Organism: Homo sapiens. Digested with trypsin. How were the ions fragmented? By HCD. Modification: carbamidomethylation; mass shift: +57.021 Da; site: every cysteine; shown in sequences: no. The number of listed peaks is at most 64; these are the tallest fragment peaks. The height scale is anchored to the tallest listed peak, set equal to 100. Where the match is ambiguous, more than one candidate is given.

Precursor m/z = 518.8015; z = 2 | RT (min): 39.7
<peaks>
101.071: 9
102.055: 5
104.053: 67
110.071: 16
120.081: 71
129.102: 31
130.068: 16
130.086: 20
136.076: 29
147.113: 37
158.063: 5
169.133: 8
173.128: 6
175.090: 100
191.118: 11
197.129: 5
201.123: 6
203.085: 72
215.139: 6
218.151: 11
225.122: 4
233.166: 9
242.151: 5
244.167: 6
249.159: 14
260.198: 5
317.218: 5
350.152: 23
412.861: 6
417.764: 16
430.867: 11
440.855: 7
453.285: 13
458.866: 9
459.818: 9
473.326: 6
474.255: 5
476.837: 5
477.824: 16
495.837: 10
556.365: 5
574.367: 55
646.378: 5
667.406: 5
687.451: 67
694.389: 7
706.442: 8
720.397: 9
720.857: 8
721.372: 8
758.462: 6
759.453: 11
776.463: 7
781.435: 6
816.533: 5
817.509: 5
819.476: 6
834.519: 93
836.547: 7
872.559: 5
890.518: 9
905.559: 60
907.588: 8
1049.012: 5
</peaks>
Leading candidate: MAFLTRVAK
Match confidence: 99%
Monoisotopic mass: 1035.5899 Da
Precursor error: -1.4 ppm
Intensity explained: 67%
Bond coverage: 7 of 8
Organism: Homo sapiens
Measured neutral mass: 1035.588 Da
Order not fixed by the main ion series: T5-R6
Fragment ions:
<peaks>
101.071: 9 (?)
102.055: 5 (?)
104.053: 67 (imm. M)
110.071: 16 (?)
120.081: 71 (imm. F)
129.102: 31 (y(1)-18)
130.068: 16 (?)
130.086: 20 (y(1)-17)
136.076: 29 (?)
147.113: 37 (y(1))
158.063: 5 (?)
169.133: 8 (?)
173.128: 6 (?)
175.090: 100 (a(2))
191.118: 11 (?)
197.129: 5 (internal LT-18)
201.123: 6 (y(2)-17)
203.085: 72 (b(2))
215.139: 6 (internal LT)
218.151: 11 (y(2))
225.122: 4 (?)
233.166: 9 (?)
242.151: 5 (?)
244.167: 6 (?)
249.159: 14 (?)
260.198: 5 (?)
317.218: 5 (y(3))
350.152: 23 (b(3))
412.861: 6 (?)
417.764: 16 (y(7)^2)
430.867: 11 (?)
440.855: 7 (?)
453.285: 13 (y(8)^2)
458.866: 9 (?)
459.818: 9 (?)
473.326: 6 (?)
474.255: 5 (?)
476.837: 5 (?)
477.824: 16 (?)
495.837: 10 (?)
556.365: 5 (?)
574.367: 55 (y(5))
646.378: 5 (?)
667.406: 5 (?)
687.451: 67 (y(6))
694.389: 7 (?)
706.442: 8 (?)
720.397: 9 (?)
720.857: 8 (?)
721.372: 8 (?)
758.462: 6 (?)
759.453: 11 (?)
776.463: 7 (?)
781.435: 6 (?)
816.533: 5 (?)
817.509: 5 (?)
819.476: 6 (?)
834.519: 93 (y(7))
836.547: 7 (?)
872.559: 5 (?)
890.518: 9 (?)
905.559: 60 (y(8))
907.588: 8 (?)
1049.012: 5 (?)
</peaks>